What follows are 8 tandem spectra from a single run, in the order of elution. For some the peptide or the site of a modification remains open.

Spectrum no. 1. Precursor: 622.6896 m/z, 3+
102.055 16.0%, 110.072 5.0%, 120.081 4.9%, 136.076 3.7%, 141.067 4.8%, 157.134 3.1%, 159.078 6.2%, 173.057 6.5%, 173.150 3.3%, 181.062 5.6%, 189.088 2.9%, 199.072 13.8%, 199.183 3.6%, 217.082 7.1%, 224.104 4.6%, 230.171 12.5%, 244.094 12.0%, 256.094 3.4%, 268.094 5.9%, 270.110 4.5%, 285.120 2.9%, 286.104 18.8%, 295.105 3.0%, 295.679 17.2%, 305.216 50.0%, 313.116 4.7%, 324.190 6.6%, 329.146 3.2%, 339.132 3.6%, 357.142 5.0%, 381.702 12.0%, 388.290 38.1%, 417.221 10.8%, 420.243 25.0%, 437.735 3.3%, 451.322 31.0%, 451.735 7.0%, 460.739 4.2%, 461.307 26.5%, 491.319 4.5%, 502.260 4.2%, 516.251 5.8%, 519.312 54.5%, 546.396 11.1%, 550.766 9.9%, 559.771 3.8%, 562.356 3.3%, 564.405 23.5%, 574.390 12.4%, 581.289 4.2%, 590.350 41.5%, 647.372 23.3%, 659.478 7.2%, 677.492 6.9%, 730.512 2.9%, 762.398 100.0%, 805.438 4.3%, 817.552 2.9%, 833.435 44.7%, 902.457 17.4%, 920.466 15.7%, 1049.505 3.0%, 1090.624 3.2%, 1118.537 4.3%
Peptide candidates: unknown

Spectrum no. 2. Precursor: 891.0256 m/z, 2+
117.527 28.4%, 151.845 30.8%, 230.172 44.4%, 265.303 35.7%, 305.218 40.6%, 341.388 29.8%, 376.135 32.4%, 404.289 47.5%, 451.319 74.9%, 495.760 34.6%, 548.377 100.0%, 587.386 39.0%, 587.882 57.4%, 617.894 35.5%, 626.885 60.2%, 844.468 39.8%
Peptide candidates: no reliable match

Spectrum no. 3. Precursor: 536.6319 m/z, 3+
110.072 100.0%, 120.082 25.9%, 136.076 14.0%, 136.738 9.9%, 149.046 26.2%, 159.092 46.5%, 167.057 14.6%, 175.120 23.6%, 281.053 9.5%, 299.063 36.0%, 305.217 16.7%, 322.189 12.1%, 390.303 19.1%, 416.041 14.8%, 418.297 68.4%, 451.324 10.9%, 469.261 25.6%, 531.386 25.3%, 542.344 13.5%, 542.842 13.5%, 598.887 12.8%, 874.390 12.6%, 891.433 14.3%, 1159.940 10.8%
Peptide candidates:
- [+304.2071]-ILWGNNHFFR (prob. 85%)
- something else (prob. 15%)
Elemental formula: C71[13C]7H111N19[15N]2O16
Calculated monoisotopic mass: 1606.8693 Da
Explained intensity: 68%
Backbone bonds with an ion: 6 of 9
Stretches of unproven order: G4-H7
Peaks accounted for:
110.072 100.0% [imm. H], 120.082 25.9% [imm. F], 136.076 14.0% [?], 136.738 9.9% [?], 149.046 26.2% [?], 159.092 46.5% [imm. W], 167.057 14.6% [?], 175.120 23.6% [y1], 281.053 9.5% [?], 299.063 36.0% [?], 305.217 16.7% [cleaved tag], 322.189 12.1% [y2], 390.303 19.1% [a1], 416.041 14.8% [?], 418.297 68.4% [b1], 451.324 10.9% [?], 469.261 25.6% [y3], 531.386 25.3% [b2], 542.344 13.5% [?], 542.842 13.5% [?], 598.887 12.8% [?], 874.390 12.6% [y7-NH3], 891.433 14.3% [y7], 1159.940 10.8% [?]

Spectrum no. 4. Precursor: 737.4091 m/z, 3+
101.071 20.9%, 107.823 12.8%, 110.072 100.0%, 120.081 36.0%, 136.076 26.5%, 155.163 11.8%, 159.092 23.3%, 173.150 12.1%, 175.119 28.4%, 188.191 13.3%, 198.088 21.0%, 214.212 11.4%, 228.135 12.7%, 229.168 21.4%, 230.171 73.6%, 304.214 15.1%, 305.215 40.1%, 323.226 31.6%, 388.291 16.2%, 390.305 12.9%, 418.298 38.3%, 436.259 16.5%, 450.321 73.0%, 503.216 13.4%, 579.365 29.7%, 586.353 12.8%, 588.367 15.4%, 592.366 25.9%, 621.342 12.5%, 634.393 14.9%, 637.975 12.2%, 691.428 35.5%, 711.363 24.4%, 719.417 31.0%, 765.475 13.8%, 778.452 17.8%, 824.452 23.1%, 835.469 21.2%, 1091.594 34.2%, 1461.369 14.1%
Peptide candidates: unidentified

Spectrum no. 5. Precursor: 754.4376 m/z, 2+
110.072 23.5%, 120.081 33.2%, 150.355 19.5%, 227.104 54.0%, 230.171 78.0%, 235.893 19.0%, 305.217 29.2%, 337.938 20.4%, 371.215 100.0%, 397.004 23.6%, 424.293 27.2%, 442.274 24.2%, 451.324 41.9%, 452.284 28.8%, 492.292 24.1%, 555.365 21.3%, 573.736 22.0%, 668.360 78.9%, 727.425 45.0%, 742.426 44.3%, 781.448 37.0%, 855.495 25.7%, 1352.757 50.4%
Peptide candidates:
- [+304.2071]-FTDLFEK[+304.2071] (prob. 55%)
- something else (prob. 45%)
Peaks accounted for:
110.072 23.5% [?], 120.081 33.2% [imm. F], 150.355 19.5% [?], 227.104 54.0% [?], 230.171 78.0% [?], 235.893 19.0% [?], 305.217 29.2% [cleaved tag], 337.938 20.4% [?], 371.215 100.0% [?], 397.004 23.6% [?], 424.293 27.2% [a1], 442.274 24.2% [?], 451.324 41.9% [y1], 452.284 28.8% [b1], 492.292 24.1% [?], 555.365 21.3% [?], 573.736 22.0% [?], 668.360 78.9% [b3], 727.425 45.0% [y3], 742.426 44.3% [?], 781.448 37.0% [b4], 855.495 25.7% [?], 1352.757 50.4% [?]

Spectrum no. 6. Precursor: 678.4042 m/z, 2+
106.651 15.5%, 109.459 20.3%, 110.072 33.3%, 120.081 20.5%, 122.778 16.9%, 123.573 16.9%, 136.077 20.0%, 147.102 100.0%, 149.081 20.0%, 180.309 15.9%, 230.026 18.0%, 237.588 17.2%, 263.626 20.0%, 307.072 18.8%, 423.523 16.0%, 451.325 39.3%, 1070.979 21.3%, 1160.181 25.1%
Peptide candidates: no reliable match

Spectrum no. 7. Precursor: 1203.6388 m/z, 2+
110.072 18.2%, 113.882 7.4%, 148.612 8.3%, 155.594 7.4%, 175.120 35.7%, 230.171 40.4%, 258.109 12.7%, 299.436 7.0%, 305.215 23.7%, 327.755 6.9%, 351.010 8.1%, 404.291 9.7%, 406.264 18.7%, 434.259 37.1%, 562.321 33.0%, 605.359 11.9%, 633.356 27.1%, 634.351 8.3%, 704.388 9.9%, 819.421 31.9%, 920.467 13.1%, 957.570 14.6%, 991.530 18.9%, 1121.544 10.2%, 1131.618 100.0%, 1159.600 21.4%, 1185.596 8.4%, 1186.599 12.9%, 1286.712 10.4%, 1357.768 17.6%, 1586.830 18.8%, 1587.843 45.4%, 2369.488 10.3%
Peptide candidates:
- [+304.2071]-EQAADTEAAQEVTQLLVER with an M+1 precursor (prob. 90%)
Elemental formula: C95[13C]7H170N26[15N]2O38
Calculated monoisotopic mass: 2404.2406 Da
Explained intensity: 51%
Backbone bonds with an ion: 8 of 18
Stretches of unproven order: E7-E11, V12-E18
Peaks accounted for:
110.072 18.2% [?], 113.882 7.4% [?], 148.612 8.3% [?], 155.594 7.4% [?], 175.120 35.7% [y1], 230.171 40.4% [?], 258.109 12.7% [int(AAD)], 299.436 7.0% [?], 305.215 23.7% [cleaved tag], 327.755 6.9% [?], 351.010 8.1% [?], 404.291 9.7% [?], 406.264 18.7% [a1], 434.259 37.1% [b1], 562.321 33.0% [b2], 605.359 11.9% [a3], 633.356 27.1% [b3], 634.351 8.3% [y11-H2O++], 704.388 9.9% [b4], 819.421 31.9% [b5], 920.467 13.1% [b6], 957.570 14.6% [y8], 991.530 18.9% [?], 1121.544 10.2% [?], 1131.618 100.0% [?], 1159.600 21.4% [?], 1185.596 8.4% [?], 1186.599 12.9% [?], 1286.712 10.4% [?], 1357.768 17.6% [?], 1586.830 18.8% [y14], 1587.843 45.4% [y14 iso1], 2369.488 10.3% [?]

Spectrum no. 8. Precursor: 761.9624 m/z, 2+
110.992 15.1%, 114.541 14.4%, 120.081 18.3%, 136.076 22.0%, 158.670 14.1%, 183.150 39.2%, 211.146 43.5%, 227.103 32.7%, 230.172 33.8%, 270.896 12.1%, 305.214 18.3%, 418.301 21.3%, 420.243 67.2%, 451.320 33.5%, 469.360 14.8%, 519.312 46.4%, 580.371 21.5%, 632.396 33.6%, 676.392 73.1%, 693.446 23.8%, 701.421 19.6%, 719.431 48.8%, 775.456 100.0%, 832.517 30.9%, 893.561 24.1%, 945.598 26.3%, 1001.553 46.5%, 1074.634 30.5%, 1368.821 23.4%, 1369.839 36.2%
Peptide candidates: unidentified

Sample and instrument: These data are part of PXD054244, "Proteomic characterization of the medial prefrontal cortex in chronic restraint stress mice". The specimen is from Mus musculus. Recorded for this sample: material: medial prefrontal cortex. The protease here was trypsin. Run on Orbitrap Fusion Lumos.